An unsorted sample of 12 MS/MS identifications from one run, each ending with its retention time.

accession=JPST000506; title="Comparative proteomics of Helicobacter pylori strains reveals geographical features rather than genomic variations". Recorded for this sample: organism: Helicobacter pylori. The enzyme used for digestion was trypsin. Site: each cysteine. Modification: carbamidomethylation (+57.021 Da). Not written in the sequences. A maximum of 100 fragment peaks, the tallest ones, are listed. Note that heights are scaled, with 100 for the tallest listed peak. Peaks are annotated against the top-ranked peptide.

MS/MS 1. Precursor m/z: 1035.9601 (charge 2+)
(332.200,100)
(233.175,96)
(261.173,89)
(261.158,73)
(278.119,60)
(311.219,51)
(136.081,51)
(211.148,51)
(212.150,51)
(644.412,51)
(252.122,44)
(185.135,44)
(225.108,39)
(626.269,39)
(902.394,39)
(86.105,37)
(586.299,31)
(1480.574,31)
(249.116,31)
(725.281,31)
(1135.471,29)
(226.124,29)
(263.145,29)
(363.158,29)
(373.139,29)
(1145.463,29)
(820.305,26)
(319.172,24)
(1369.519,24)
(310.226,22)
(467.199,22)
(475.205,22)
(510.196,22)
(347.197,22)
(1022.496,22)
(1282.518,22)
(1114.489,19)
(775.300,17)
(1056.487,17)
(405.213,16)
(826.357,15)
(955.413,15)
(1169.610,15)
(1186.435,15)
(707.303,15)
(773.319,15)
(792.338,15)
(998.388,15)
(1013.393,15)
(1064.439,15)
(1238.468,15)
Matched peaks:
261.158 b(2)
319.172 y(3)
332.200 b(3)
467.199 QSHN internal
510.196 HNEE internal
626.269 y(6)
773.319 y(7)
902.394 y(8)
1013.393 y(9)-H2O
1022.496 b(9)-H2O
1145.463 y(10)
1282.518 y(11)
1369.519 y(12)
1480.574 y(13)-NH3
Proposed sequence: FLALEQSHNEEFYGSGDK
Certainty: almost certain, 99%
Eluted at 43.2 min

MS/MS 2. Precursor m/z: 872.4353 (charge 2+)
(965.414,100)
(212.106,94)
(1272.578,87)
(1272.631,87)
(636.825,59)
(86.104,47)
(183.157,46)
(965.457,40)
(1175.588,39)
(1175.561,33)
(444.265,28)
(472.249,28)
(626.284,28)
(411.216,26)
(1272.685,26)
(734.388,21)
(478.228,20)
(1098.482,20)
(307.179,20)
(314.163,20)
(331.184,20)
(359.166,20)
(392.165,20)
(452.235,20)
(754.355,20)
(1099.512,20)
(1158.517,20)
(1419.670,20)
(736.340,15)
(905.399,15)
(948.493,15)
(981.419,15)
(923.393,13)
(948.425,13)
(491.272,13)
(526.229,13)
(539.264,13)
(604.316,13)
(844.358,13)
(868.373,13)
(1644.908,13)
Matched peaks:
183.157 a(2)
307.179 b(3)-H2O
444.265 a(4)
452.235 y(3)
472.249 b(4)
539.264 y(4)
626.284 y(5)
636.825 y(11)(2+)
736.340 y(6)-H2O
754.355 y(6)
868.373 y(7)
948.425 y(8)-NH3
965.457 y(8)
1158.517 y(10)-NH3
1175.588 y(10)
1272.631 y(11)
1419.670 y(12)
Proposed sequence: IPNFPPIPNQSSYNR
Certainty: almost certain, 99%
Eluted at 78.3 min

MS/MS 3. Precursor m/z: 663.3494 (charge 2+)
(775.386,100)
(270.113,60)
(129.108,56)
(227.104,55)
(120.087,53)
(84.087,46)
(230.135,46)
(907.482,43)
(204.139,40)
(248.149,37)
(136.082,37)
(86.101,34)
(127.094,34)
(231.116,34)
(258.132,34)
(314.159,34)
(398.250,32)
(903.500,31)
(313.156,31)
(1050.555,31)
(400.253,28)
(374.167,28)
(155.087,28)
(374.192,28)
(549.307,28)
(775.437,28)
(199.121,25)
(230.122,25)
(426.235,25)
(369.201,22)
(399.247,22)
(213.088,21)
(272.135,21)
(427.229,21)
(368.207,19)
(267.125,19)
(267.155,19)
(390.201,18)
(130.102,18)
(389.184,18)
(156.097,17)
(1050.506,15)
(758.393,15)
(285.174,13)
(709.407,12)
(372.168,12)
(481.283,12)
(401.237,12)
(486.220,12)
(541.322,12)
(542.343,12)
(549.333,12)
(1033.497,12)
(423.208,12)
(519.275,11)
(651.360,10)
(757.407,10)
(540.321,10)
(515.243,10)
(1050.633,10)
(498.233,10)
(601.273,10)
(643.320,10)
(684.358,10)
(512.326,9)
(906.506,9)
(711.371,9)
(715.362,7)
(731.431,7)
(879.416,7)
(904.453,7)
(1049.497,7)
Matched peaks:
248.149 a(2)
258.132 b(2)-H2O
272.135 y(2)-NH3
389.184 b(6)(2+)
423.208 b(3)
519.275 b(8)(2+)
549.307 y(4)
757.407 y(6)-H2O
758.393 y(6)-NH3
775.386 y(6)
903.500 y(7)
1033.497 y(8)-NH3
1050.555 y(8)
Proposed sequence: QFFKPEFLNR
Certainty: almost certain, 99%
Eluted at 67.1 min

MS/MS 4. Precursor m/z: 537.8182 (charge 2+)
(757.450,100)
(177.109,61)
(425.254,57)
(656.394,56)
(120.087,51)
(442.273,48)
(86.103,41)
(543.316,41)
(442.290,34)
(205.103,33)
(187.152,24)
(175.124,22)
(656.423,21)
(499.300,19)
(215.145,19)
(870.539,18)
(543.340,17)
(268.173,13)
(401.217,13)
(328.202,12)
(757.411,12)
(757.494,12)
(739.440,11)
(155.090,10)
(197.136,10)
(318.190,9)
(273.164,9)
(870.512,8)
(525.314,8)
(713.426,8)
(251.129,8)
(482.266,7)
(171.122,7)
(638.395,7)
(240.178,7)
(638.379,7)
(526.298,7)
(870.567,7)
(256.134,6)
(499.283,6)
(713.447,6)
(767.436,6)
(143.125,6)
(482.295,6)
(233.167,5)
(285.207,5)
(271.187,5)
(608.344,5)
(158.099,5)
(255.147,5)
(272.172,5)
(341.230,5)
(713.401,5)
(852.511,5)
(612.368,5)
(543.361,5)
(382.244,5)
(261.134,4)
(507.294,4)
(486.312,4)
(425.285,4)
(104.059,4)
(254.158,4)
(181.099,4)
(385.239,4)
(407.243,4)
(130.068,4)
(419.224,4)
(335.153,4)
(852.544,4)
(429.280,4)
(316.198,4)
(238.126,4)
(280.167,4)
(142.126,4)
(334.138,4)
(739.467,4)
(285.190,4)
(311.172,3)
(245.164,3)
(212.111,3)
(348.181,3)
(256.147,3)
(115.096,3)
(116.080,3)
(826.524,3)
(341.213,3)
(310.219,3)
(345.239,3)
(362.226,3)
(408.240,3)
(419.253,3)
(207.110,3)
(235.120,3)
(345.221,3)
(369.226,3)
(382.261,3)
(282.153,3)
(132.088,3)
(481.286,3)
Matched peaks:
175.124 y(1)
177.109 a(2)
205.103 b(2)
272.172 y(5)(2+)
318.190 b(3)
328.202 y(3)-NH3
345.221 y(3)
401.217 b(4)-H2O
419.224 b(4)
425.254 y(4)-NH3
442.273 y(4)
525.314 y(5)-H2O
526.298 y(5)-NH3
543.316 y(5)
638.395 y(6)-H2O
656.423 y(6)
739.440 y(7)-H2O
757.450 y(7)
852.544 y(8)-H2O
870.539 y(8)
Proposed sequence: GFLTLTPGIR
Certainty: almost certain, 99%
Eluted at 96.3 min

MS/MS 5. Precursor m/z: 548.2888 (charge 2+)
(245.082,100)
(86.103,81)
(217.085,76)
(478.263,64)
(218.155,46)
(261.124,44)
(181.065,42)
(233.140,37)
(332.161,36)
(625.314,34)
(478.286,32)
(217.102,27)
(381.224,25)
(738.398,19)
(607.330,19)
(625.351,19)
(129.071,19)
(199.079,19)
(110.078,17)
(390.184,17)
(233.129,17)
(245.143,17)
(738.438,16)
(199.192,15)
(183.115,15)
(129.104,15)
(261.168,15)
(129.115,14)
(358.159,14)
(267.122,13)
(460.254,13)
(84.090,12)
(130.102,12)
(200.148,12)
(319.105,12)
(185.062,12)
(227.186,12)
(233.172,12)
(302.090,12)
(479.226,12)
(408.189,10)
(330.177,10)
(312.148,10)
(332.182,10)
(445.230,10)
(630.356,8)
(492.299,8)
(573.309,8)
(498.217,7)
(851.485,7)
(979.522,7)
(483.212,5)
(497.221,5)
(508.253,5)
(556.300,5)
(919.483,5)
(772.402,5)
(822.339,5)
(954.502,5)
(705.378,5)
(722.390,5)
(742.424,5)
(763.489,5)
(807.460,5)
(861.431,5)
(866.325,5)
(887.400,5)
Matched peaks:
129.104 y(1)-H2O
217.085 a(2)
218.155 y(2)
245.082 b(2)
330.177 a(3)
358.159 b(3)
381.224 y(3)
478.263 y(4)
625.351 y(5)
738.438 y(6)
Proposed sequence: DEIIFPYAK
Certainty: almost certain, 99%
Eluted at 76.2 min

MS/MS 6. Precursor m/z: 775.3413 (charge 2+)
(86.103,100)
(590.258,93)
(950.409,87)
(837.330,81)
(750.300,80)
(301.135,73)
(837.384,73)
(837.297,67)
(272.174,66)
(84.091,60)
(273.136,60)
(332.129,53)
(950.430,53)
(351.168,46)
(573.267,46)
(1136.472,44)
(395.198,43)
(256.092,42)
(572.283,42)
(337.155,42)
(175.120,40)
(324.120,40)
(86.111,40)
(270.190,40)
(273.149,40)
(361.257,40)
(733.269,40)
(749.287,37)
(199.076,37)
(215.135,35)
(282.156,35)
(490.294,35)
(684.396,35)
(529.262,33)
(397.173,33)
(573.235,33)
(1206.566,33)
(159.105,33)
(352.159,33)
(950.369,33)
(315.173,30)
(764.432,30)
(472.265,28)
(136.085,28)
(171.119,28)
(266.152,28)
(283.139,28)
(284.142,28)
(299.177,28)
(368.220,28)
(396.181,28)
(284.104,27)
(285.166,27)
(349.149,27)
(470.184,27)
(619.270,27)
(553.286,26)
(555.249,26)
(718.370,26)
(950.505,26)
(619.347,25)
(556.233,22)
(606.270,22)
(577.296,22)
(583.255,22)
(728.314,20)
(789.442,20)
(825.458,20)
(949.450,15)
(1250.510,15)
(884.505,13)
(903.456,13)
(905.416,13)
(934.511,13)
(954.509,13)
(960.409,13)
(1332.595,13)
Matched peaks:
175.120 y(1)
396.181 b(4)-H2O
397.173 b(4)-NH3
572.283 y(5)-H2O
573.235 y(5)-NH3
583.255 b(5)-NH3
590.258 y(5)
733.269 y(6)-NH3
750.300 y(6)
837.330 y(7)
950.409 y(8)
960.409 b(8)
1136.472 y(9)
1250.510 y(10)
Proposed sequence: EGINWISCPTCGR
Certainty: almost certain, 99%
Eluted at 59.9 min

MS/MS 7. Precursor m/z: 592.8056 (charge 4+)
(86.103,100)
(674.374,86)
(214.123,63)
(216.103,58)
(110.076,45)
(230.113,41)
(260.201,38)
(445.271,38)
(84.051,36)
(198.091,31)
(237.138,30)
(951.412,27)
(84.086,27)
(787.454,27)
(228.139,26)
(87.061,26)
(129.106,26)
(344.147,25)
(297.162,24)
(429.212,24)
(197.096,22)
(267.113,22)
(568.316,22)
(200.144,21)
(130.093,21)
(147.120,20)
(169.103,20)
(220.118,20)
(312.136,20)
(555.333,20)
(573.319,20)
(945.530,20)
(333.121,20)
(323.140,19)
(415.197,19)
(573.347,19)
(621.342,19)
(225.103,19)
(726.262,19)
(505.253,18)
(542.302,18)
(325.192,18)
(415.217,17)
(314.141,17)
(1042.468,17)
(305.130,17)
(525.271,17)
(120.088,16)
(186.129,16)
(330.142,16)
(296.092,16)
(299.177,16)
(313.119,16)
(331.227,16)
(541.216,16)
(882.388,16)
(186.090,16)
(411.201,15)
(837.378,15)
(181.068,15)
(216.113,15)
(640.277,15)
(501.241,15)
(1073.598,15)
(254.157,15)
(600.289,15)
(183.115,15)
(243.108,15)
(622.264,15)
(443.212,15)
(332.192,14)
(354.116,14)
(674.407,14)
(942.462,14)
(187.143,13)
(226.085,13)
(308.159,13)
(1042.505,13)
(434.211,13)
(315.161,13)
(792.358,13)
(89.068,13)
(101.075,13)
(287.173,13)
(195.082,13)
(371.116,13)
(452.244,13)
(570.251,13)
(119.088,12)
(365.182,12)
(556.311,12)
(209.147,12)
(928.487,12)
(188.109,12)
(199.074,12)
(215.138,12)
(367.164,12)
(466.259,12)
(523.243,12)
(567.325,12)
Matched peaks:
186.129 a(2)
197.096 b(2)-NH3
214.123 b(2)
260.201 y(2)
287.173 y(5)(2+)
297.162 b(3)-H2O
299.177 INA internal
312.136 NTN-H2O internal
315.161 b(3)
330.142 NTN internal
331.227 y(3)
333.121 NAM(ox) internal
411.201 b(4)-H2O
415.197 TQNA internal
429.212 b(4)
445.271 y(4)
525.271 b(5)-NH3
542.302 b(5)
556.311 y(5)-NH3
573.347 y(5)
674.374 y(6)
787.454 y(7)
928.487 y(9)-NH3
945.530 y(9)
1042.468 b(10)-NH3
1073.598 y(10)
Proposed sequence: VNTNINAM(ox)NAHVQSALTQNALK
Certainty: almost certain, 99%
Eluted at 17.9 min

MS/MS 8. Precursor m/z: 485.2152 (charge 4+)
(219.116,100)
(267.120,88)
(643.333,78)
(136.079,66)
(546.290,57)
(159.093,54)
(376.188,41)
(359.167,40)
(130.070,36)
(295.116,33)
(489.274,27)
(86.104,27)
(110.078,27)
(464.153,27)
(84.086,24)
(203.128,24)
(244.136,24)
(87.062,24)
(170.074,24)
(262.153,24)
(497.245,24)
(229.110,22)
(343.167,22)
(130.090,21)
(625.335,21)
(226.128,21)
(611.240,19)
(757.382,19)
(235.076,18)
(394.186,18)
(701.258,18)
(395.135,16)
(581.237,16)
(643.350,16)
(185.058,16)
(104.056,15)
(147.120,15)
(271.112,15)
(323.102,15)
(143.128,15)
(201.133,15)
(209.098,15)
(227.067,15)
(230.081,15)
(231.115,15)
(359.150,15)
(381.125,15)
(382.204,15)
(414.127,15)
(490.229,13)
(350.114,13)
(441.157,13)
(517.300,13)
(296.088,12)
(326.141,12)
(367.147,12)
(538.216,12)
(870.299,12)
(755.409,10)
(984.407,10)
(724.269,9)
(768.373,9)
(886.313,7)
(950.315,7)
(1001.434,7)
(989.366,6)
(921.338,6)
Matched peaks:
104.056 imm(M)
130.090 y(1)-NH3
136.079 a(1)
159.093 imm(W)
244.136 y(2)-H2O
267.120 a(2)
295.116 b(2)
343.167 VEN internal
359.150 y(3)-NH3
376.188 y(3)
394.186 b(3)
489.274 y(4)
497.245 PGIND internal
546.290 y(5)
625.335 y(6)-H2O
643.333 y(6)
757.382 y(7)
984.407 y(9)-NH3
1001.434 y(9)
Proposed sequence: YMVENNWEDNPGINDK
Certainty: almost certain, 99%
Eluted at 40.0 min

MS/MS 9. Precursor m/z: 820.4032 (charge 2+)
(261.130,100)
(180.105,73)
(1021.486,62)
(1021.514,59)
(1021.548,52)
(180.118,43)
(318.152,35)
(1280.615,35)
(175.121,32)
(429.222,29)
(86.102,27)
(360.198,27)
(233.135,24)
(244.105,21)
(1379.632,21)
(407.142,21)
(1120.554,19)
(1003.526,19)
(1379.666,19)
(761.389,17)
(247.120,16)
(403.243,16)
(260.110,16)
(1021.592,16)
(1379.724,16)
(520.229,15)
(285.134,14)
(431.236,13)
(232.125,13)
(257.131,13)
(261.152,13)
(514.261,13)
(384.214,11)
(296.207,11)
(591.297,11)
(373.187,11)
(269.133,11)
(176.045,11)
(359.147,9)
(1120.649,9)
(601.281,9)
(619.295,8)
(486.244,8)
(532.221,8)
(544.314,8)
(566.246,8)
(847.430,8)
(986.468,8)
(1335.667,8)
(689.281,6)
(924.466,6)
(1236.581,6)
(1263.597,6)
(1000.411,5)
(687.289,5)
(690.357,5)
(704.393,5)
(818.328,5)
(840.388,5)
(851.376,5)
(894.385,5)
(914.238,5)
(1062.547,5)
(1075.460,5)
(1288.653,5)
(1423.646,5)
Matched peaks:
175.121 y(1)
233.135 a(2)
261.130 b(2)
318.152 PYG internal
360.198 b(3)
403.243 y(3)
407.142 M(ox)VC internal
431.236 PYGL internal
520.229 b(4)
591.297 y(5)
601.281 b(5)-H2O
619.295 b(5)
690.357 y(12)(2+)
704.393 y(6)
761.389 y(7)
924.466 y(8)
1003.526 y(9)-H2O
1021.548 y(9)
1120.649 y(10)
1263.597 y(11)-NH3
1280.615 y(11)
1379.724 y(12)
Proposed sequence: IM(ox)VCVPYGLTSVER
Certainty: almost certain, 99%
Eluted at 104.4 min

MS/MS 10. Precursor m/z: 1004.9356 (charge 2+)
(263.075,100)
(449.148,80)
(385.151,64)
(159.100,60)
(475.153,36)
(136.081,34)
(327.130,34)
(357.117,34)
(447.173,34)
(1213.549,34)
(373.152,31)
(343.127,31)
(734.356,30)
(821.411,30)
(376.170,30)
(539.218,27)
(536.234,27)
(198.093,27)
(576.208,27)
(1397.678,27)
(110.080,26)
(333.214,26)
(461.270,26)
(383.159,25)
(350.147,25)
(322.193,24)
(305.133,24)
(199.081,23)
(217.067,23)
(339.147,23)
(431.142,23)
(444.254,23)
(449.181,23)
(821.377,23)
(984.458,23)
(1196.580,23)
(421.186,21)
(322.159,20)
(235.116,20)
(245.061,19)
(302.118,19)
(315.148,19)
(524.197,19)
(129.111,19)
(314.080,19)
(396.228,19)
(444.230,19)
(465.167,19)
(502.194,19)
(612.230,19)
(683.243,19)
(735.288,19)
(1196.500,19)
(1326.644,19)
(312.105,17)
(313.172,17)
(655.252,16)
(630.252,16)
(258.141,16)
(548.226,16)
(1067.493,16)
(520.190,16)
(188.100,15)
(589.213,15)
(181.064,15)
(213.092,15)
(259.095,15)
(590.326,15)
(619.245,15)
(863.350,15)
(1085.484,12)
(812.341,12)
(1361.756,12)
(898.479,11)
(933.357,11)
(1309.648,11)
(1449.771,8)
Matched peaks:
245.061 b(2)-H2O
263.075 b(2)
333.214 y(3)
385.151 b(3)-CH4SO
421.186 WYA internal
431.142 b(3)-H2O
444.254 y(4)-NH3
449.148 b(3)
461.270 y(4)
590.326 y(5)
612.230 b(4)
619.245 b(5)-CH4SO
655.252 a(5)
683.243 b(5)
734.356 y(7)
821.411 y(8)
984.458 y(9)
1067.493 y(10)-H2O
1085.484 y(10)
1196.580 y(11)-NH3
1213.549 y(11)
1309.648 y(12)-NH3
1326.644 y(12)
1397.678 y(13)
Proposed sequence: M(ox)DWYAIQTYSGSEQSVK
Certainty: almost certain, 99%
Eluted at 77.3 min

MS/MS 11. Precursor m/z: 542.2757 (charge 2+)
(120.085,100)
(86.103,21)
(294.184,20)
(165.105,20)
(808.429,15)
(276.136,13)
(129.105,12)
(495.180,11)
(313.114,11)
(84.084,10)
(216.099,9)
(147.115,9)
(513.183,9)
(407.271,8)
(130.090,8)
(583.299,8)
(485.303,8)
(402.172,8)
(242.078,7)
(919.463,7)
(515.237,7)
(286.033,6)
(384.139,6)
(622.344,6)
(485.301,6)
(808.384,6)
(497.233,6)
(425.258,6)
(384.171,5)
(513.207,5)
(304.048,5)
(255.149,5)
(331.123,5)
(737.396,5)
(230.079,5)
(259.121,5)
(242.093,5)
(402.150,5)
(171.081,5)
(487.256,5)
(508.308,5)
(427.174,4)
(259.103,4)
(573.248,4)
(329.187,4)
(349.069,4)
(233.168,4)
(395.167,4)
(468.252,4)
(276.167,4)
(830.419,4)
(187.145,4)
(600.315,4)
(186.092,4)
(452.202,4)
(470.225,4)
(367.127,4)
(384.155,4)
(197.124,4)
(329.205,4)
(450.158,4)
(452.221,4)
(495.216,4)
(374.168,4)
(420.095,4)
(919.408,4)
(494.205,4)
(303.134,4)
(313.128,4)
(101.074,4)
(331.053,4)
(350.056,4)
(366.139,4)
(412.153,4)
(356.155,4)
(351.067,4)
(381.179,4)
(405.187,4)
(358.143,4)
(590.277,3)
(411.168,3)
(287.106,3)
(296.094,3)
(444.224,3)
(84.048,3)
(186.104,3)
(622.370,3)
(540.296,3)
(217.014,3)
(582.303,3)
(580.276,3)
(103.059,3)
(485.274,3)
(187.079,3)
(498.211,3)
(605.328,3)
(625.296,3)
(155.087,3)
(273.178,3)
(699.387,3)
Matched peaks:
84.084 imm(K-NH3)
101.074 imm(Q)
120.085 a(1)
129.105 y(1)-H2O
130.090 y(1)-NH3
147.115 y(1)
259.103 b(2)-NH3
276.136 b(2)
294.184 y(2)
313.114 DNT-H2O internal
329.187 NTL internal
331.123 DNT internal
402.172 ADNT internal
407.271 y(3)
508.308 y(4)
605.328 y(5)-NH3
622.344 y(5)
737.396 y(6)
808.429 y(7)
919.463 y(8)-NH3
Proposed sequence: FQADNTLFK
Certainty: almost certain, 99%
Eluted at 15.7 min

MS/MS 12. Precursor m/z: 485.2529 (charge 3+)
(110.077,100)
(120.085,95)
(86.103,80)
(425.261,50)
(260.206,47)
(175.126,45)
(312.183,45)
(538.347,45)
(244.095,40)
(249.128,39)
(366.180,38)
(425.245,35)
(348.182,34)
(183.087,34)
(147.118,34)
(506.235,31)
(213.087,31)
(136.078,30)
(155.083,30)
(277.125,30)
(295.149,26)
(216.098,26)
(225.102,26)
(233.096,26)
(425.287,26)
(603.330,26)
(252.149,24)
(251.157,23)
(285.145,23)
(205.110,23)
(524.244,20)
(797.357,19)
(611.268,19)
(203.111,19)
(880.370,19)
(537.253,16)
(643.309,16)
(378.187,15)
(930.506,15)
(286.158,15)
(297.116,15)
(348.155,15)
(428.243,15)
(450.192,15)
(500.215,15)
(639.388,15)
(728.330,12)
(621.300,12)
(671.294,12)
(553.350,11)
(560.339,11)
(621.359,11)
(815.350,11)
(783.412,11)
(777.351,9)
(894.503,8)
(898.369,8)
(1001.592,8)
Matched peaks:
175.126 y(1)
295.149 y(2)-NH3
312.183 y(2)
348.155 b(3)-H2O
366.180 b(3)
425.261 y(3)
506.235 b(5)-H2O
524.244 b(5)
538.347 y(4)
621.359 y(5)-H2O
639.388 y(5)
643.309 a(6)
671.294 b(6)
728.330 b(7)
797.357 b(8)-H2O
815.350 b(8)
930.506 y(8)
1001.592 y(9)
Proposed sequence: DLHSAFGSTIIHR
Certainty: almost certain, 99%
Eluted at 20.6 min